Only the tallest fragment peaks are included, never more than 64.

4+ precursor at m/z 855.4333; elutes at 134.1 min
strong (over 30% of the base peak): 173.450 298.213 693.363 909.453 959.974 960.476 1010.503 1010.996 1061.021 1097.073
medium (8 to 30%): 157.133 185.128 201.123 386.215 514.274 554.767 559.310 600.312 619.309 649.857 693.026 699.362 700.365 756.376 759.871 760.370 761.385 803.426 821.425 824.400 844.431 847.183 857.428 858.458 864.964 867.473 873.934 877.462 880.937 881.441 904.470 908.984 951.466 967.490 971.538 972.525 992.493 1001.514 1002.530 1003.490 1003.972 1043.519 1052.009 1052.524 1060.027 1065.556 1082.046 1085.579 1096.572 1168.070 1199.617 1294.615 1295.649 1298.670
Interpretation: KPWLNLDFANVTTTGLEATRDFATGGQGAPNR, 0.90
Mods: none | Matched intensity: 53% | Backbone bonds with an ion: 15 of 31 | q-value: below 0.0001 | Protein match: Phage major tail protein, phi13 family (CLOSTASPAR_04664, C0D5W8) | Protein positions: 18-49 | Neutral mass: 3417.704 Da | Order taken from the database: K1-D7, F8-A9, A18-A23, G26-Q27, G28-A29, P30-R32
Assigned peaks: {"y3": 386.215, "y5": 514.274, "y7": 699.362, "y8": 756.376, "y9": 857.428, "y15++": 759.871, "y16++": 824.400, "y17++": 880.937, "y18++": 909.453, "y19++": 959.974, "y20++": 1010.503, "y21++": 1061.021, "b7": 867.473, "b9": 1085.579, "b10": 1199.617, "b10++": 600.312, "b11": 1298.670, "b11++": 649.857, "b12++": 700.365, "y19-NH3++": 951.466, "y21-H2O++": 1052.009, "y21-NH3++": 1052.524, "b15-NH3++": 821.425, "b16-H2O++": 877.462, "internal VT": 201.123, "y15++ 13C": 760.370, "y17++ 13C": 881.441, "y19++ 13C": 960.476, "y20++ 13C": 1010.996}

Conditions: Recorded for this sample: material: cell lysate; treatment: vehicle (DMSO); time: 4 h. For digestion, trypsin was used. Tandem mass spectra were obtained on Orbitrap Fusion.